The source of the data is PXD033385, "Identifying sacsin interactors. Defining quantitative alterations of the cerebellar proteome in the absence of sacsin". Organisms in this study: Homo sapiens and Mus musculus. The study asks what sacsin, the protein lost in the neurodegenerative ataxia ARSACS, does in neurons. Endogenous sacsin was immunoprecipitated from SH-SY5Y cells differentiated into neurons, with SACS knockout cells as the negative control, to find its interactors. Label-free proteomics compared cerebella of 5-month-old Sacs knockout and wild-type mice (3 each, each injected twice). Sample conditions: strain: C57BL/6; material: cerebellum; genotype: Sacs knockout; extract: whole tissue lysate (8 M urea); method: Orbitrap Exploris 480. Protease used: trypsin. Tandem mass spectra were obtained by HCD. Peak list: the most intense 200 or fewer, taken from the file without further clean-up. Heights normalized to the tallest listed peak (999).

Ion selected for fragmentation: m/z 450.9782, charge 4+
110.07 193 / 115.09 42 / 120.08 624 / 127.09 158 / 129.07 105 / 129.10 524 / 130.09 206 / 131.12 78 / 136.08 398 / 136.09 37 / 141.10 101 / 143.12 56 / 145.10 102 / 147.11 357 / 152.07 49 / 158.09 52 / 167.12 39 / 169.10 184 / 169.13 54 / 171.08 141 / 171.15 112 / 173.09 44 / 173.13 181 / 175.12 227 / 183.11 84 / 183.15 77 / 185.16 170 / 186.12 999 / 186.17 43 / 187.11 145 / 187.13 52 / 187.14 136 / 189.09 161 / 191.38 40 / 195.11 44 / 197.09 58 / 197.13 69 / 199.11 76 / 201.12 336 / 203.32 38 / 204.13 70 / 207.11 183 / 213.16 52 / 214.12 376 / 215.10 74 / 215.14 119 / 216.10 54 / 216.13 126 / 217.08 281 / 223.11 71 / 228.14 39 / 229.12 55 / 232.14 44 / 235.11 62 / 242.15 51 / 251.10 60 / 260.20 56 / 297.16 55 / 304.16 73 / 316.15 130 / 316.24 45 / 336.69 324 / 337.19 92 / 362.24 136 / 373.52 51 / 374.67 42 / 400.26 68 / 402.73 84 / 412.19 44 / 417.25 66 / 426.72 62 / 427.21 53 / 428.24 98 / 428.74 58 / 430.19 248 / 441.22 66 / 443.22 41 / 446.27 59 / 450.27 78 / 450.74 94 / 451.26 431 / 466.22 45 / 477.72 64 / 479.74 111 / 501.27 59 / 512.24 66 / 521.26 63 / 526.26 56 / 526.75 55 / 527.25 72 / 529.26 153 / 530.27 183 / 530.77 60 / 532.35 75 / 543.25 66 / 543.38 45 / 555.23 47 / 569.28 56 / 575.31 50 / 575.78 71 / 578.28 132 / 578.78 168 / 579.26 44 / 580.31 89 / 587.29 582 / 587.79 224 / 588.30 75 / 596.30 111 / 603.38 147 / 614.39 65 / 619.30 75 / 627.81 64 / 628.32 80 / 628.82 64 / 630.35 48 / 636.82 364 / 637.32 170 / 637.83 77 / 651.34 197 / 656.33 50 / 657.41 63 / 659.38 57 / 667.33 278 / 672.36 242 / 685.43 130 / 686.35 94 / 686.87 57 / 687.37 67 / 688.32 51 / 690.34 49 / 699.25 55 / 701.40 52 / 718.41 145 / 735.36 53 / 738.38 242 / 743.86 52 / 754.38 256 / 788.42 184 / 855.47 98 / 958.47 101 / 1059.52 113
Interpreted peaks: Imm-H = 110.07; y1-H2O = 129.10; y1-NH3 = 130.09; y1 = 147.11; a2 = 186.12; a2 isotope = 187.13; b2-NH3 = 197.09; b2 = 214.12; int. AGI = 242.15; b3-H2O = 297.16; int. VTD = 316.15; y3 = 362.24; b4-H2O = 412.19; y8++ = 428.24; y8++ isotope = 428.74; b4 = 430.19; y9++ = 479.74; a5 = 501.27; b5-NH3 = 512.24; y10-H2O++ = 521.26; b5 = 529.26; y10++ = 530.27; y10++ isotope = 530.77; y5 = 532.35; y11-H2O++ = 578.28; y11-NH3++ = 578.78; y11++ = 587.29; y11++ isotope = 587.79; y6 = 603.38; y12-H2O++ = 627.81; y12-NH3++ = 628.32; y12-NH3++ isotope = 628.82; y12++ = 636.82; y12++ isotope = 637.32; y12++ 2nd isotope = 637.83; y13++ = 686.35; y7 = 718.41; y14-NH3++ = 735.36; y14++ = 743.86; y8 = 855.47; y9 = 958.47; y10 = 1059.52
Likeliest peptide: NVTDVVNTCHDAGISKK
Assignment confidence: 0.99
Other possibilities: nothing close
PTMs: none
Chemical formula: C74H125N23O27S
Backbone bonds with an ion: 13 of 16